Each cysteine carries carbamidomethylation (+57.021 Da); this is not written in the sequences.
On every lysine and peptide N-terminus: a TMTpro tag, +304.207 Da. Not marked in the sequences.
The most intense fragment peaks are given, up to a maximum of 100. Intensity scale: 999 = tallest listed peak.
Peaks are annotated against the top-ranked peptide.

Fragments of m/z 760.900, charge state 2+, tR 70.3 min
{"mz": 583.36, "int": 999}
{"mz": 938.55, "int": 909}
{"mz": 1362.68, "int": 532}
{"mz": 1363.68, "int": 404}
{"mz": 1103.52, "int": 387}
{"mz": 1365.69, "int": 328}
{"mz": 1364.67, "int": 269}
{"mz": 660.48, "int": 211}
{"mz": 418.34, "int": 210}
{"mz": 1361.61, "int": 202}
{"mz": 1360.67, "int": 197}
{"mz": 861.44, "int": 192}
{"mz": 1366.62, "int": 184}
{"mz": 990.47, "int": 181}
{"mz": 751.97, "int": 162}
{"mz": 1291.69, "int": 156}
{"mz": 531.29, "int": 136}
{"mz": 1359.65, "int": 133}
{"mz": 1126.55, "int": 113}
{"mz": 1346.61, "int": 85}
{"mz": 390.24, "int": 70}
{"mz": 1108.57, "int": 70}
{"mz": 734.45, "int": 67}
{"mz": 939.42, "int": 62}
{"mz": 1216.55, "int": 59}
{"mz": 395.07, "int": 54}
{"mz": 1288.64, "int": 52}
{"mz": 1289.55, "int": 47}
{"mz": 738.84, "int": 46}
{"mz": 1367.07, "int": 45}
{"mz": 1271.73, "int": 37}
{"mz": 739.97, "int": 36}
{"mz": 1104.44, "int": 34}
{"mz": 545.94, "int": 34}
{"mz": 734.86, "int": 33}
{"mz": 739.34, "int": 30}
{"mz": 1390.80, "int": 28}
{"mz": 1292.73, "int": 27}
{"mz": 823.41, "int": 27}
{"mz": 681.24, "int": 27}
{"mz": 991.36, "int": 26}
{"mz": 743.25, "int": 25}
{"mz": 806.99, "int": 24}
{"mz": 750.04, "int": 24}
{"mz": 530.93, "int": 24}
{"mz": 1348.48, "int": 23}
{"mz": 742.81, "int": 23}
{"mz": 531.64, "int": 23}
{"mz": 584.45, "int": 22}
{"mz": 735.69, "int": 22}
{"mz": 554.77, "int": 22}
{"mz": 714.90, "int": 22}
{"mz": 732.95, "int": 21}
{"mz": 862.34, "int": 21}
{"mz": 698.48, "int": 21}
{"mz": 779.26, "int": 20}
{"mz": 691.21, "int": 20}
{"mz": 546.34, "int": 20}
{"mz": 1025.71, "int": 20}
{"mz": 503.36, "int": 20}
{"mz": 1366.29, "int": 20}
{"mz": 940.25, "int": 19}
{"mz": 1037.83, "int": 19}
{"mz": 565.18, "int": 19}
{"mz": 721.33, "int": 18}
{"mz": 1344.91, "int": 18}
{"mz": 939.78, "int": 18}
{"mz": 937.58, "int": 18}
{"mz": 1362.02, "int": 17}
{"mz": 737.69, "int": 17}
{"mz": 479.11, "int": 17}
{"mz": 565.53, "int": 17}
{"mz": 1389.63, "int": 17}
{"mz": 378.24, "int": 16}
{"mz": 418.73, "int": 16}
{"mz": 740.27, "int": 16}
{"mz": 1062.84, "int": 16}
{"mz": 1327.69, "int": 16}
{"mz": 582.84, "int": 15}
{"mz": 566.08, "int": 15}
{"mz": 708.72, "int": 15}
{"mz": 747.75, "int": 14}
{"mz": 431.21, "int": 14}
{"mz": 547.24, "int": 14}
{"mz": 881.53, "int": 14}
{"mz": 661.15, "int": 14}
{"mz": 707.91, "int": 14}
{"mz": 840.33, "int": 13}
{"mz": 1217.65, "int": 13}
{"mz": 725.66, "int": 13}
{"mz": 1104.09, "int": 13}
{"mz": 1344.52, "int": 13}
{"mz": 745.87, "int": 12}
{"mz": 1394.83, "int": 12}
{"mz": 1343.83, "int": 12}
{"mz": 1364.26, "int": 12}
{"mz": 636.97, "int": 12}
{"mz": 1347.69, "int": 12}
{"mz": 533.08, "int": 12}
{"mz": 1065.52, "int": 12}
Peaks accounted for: 583.36 y5, 698.48 y6 +D, 861.44 y7 +Y, 990.47 y8 +E, 1103.52 y9 +L, 418.34 b1 +L, 531.29 b2 +L, 660.48 b3 +E, 823.41 b4 +Y, 938.55 b5 +D, 1025.71 b6 +S, 1126.55 b7 +T, 1346.61 b9 +YG, 681.24 y6-NH3, 1108.57 b7-H2O, 1271.73 b8-H2O, 751.97 p-H2O^2, 584.45 y5 isotope, 862.34 y7 isotope, 939.42 b5 isotope, 991.36 y8 isotope, 1347.69 b9 isotope
Candidate: LLEYDSTYGR
Confidence: almost certain, 99%
Explained intensity: 50%
Bonds covered: 8 of 9
Taxon: Streptomyces formicae
Measured neutral mass: 1519.785 Da
Peptide ends: one end was not made by the enzyme
Stretches of unproven order: Y8-G9

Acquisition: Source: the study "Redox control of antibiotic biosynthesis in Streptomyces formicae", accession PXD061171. The biological source of the sample is Streptomyces formicae. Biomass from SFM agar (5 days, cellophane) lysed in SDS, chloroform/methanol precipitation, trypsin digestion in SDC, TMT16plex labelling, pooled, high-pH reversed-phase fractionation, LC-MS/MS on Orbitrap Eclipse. Enzyme: trypsin. The mass spectrometer used was Orbitrap Eclipse, with CID as the fragmentation method. Fragment masses are of low resolution, good to about 0.5 m/z.